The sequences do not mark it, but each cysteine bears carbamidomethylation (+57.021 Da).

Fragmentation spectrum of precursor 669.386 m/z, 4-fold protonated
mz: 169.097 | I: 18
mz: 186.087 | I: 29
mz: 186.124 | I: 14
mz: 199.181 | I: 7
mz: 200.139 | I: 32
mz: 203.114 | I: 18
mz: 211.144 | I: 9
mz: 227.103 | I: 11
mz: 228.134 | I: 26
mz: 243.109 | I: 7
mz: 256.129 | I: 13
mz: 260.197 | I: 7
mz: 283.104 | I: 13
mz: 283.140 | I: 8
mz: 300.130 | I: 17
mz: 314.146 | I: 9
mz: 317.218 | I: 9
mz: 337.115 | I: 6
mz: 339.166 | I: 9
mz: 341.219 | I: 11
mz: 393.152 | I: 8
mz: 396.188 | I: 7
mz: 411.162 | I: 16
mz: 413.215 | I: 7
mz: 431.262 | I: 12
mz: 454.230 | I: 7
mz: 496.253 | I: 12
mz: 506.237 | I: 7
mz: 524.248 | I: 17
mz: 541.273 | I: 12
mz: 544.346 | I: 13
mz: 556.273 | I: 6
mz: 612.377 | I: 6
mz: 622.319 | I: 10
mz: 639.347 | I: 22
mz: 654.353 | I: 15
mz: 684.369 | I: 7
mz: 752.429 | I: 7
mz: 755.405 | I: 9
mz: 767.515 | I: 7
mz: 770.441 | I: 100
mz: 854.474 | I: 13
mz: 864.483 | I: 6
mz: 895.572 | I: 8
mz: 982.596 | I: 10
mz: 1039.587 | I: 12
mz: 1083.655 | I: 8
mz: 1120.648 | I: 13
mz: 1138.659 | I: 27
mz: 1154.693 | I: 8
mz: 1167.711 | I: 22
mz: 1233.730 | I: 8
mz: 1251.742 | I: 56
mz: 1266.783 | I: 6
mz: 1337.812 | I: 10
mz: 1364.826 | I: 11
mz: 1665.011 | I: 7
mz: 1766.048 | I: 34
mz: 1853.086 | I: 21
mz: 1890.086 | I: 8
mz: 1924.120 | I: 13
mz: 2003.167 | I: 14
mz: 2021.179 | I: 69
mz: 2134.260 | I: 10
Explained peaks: {"260.197": "y2 +KL", "317.218": "y3 +G", "431.262": "y4 +N", "544.346": "y5 +L", "770.441": "y7 +PE", "982.596": "y9 +VI", "1167.711": "y11 +GK", "1266.783": "y12 +V", "1337.812": "y13 +A", "1665.011": "y17", "1766.048": "y18 +T", "1853.086": "y19 +S", "1924.120": "y20 +A", "2021.179": "y21 +P", "2134.260": "y22 +I", "186.087": "b3 +GAG", "314.146": "b4 +Q", "541.273": "b6 +NI", "654.353": "b7 +I", "752.429": "y7-18", "2003.167": "y21-18", "411.162": "b5-17", "524.248": "b6-17", "169.097": "internal-PA", "186.124": "internal-GK", "200.139": "internal-AK", "211.144": "internal-IP", "227.103": "internal-PE", "228.134": "internal-NI", "243.109": "internal-QN", "256.129": "internal-PAS", "300.130": "internal-GQN", "341.219": "internal-NII", "413.215": "internal-GQNI", "454.230": "internal-PELN", "639.347": "internal-PELNGK"}
Interpretation: GAGQNIIPASTGAAKAVGKVIPELNGKL
How sure: 99%
Next best: none
PTMs: none | Elemental formula: C118H204N34O36 | Monoisotopic mass: 2673.5177 Da | Intensity explained: 67% | Backbone bonds with an ion: 17 of 27 | Termini: one end was not made by the enzyme | Residues whose order the peaks leave open: G1-G3, N5-I6, G12-K15, G18-K19, V20-I21, P22-E23, K27-L28

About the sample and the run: The sample was obtained from Caenorhabditis elegans. Proteolytic enzyme: chymotrypsin.